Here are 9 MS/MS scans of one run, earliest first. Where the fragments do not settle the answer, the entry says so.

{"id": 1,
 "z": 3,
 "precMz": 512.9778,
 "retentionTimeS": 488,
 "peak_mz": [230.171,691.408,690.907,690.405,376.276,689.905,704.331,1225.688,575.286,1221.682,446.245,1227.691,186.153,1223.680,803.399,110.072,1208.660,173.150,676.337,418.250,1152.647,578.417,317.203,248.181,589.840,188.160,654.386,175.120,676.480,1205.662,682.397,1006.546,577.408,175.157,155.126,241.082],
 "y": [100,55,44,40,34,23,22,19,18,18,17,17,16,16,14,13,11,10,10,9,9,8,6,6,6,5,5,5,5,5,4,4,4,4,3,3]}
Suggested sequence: (tmt)-SEEEVK(tmt)K(tmt) via the M+1 peak
Est. probability: 0.99
Other candidates: none
Calculated monoisotopic mass: 1534.9175 Da
Fragment annotation: y1+ (376.276), b1+ (317.203), b2+ (446.245), b3+ (575.286), b4+ (704.331), b5+ (803.399), a2+ (418.250), a4+ (676.337), cleaved tag (230.171)

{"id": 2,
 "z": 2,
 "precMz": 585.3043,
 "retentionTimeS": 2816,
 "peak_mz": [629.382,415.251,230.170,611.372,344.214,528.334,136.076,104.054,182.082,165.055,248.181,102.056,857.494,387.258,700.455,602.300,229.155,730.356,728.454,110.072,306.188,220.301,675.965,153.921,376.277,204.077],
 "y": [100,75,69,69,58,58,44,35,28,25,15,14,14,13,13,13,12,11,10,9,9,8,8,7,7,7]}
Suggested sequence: (tmt)-NAITVEMY
Est. probability: 0.99
Other candidates: none
Calculated monoisotopic mass: 1168.6001 Da
Fragment annotation: y1+ (182.082), b1+ (344.214), b2+ (415.251), b3+ (528.334), b4+ (629.382), b5+ (728.454), b6+ (857.494), b4-H2O+ (611.372), a2+ (387.258), a5+ (700.455), immonium E (102.056), immonium M (104.054), immonium Y (136.076), cleaved tag (230.170)

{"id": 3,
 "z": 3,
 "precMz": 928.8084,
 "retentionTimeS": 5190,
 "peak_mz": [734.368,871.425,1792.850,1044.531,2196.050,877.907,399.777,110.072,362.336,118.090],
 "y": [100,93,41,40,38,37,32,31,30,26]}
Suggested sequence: (tmt)-FNNEHIPDSPFIVPVATLSDDAR via the M+1 peak
Est. probability: 0.60
Other candidates: none
Fragment annotation: y10+ (1044.531), b4+ (734.368), b5+ (871.425), immonium H (110.072)

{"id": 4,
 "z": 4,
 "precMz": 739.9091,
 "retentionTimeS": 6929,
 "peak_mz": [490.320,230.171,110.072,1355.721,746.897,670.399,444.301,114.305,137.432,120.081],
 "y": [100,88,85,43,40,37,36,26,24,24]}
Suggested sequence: (tmt)-TIPEINESLEHLYLQVNEINK(tmt) via the M+2 peak
Est. probability: 0.90
Other candidates: none
Calculated monoisotopic mass: 2953.6166 Da
Fragment annotation: y2+ (490.320), b2+ (444.301), b4+ (670.399), b10+ (1355.721), b11++ (746.897), immonium H (110.072), cleaved tag (230.171)

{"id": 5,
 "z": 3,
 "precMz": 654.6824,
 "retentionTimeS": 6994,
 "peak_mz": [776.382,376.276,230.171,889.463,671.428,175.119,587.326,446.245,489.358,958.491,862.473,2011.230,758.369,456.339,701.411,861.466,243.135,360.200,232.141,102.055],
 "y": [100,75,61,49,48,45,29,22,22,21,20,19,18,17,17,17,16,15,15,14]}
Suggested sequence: (tmt)-SEWSGLLEELVQQGR via the M+2 peak
Est. probability: 0.99
Other candidates: none
Calculated monoisotopic mass: 1959.0264 Da
Fragment annotation: y1+ (175.119), y2+ (232.141), y3+ (360.200), y5+ (587.326), y8+ (958.491), b2+ (446.245), b5+ (776.382), b6+ (889.463), b5-H2O+ (758.369), a6+ (861.466), internal LE (243.135), immonium E (102.055), cleaved tag (230.171), a6+ M+1 (862.473)

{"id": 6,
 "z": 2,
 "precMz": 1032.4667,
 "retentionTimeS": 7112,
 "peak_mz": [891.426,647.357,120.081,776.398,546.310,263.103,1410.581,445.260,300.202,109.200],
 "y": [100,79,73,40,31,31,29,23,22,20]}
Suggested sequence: (tmt)-SQTTEDC(cam)TEELFDFL
Est. probability: 0.90
Other candidates: none
Calculated monoisotopic mass: 2062.9244 Da
Fragment annotation: b2+ (445.260), b3+ (546.310), b4+ (647.357), b5+ (776.398), b6+ (891.426), b10+ (1410.581), internal FD (263.103), immonium F (120.081)

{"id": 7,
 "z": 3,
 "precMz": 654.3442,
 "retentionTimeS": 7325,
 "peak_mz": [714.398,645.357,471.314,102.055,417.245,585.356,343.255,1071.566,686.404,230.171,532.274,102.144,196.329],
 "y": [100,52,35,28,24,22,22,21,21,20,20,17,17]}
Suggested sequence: (tmt)-LQNEIEDLMLDLER via the M+1 peak
Est. probability: 0.99
Other candidates: none
Calculated monoisotopic mass: 1959.0186 Da
Fragment annotation: y3+ (417.245), y4+ (532.274), y5+ (645.357), b1+ (343.255), b2+ (471.314), b3+ (585.356), b4+ (714.398), a4+ (686.404), immonium E (102.055), cleaved tag (230.171)

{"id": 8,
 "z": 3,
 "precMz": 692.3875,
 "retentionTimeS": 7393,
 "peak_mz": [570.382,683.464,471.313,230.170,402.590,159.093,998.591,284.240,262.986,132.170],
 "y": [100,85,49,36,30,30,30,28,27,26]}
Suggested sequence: (tmt)-IQVIWENILDDMK(tmt)
Est. probability: 0.80
Other candidates: none
Fragment annotation: b2+ (471.313), b3+ (570.382), b4+ (683.464), b6+ (998.591), immonium W (159.093), cleaved tag (230.170)

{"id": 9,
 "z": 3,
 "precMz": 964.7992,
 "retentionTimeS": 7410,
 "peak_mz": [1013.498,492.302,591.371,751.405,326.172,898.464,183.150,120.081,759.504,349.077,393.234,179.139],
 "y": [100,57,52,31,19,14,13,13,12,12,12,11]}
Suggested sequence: (tmt)-YVVC(cam)FDPLDGSSNIDC(cam)LASIGTIF
Est. probability: 0.90
Other candidates: none
Calculated monoisotopic mass: 2891.3924 Da
Fragment annotation: b1+ (393.234), b2+ (492.302), b3+ (591.371), b4+ (751.405), b5+ (898.464), b6+ (1013.498), internal DPL (326.172), immonium F (120.081)

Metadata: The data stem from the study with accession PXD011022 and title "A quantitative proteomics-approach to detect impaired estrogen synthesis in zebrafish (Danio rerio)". Origin (species): Danio rerio. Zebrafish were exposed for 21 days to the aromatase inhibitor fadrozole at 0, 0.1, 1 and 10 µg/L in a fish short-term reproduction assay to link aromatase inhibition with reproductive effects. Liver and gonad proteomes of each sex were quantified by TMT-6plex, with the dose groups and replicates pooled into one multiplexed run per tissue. The sample: material: liver; time: 21 days exposure. Proteins were proteolysed with trypsin. Acquired on Q Exactive.